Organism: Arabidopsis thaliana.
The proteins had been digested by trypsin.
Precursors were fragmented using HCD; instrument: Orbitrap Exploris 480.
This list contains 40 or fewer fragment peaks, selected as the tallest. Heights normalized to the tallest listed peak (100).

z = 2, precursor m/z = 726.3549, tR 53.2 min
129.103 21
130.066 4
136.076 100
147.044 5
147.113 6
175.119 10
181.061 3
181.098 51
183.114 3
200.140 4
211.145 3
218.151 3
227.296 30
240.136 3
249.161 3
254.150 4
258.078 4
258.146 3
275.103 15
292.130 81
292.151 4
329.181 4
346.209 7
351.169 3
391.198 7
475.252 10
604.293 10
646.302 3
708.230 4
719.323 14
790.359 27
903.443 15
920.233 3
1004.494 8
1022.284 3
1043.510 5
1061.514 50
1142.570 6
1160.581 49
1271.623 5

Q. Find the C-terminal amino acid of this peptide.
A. Lysine [K].

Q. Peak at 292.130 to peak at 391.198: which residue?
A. Measured gap 99.068 versus residue mass 99.068: a match to valine (V).

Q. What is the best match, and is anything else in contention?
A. YQVGTIADEEQAK
Probability correct: 99%
Alternative assignments: none in contention

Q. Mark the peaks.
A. 129.103 = y1-H2O; 136.076 = imm(Y); 147.113 = y1; 200.140 = y2-H2O; 218.151 = y2; 240.136 = internal VGT-H2O; 258.146 = internal VGT; 275.103 = b2-NH3; 292.130 = b2; 329.181 = y3-NH3; 346.209 = y3; 391.198 = b3; 475.252 = y4; 604.293 = y5; 719.323 = y6; 790.359 = y7; 903.443 = y8; 1004.494 = y9; 1043.510 = y10-H2O; 1061.514 = y10; 1142.570 = y11-H2O; 1160.581 = y11; 1271.623 = y12-NH3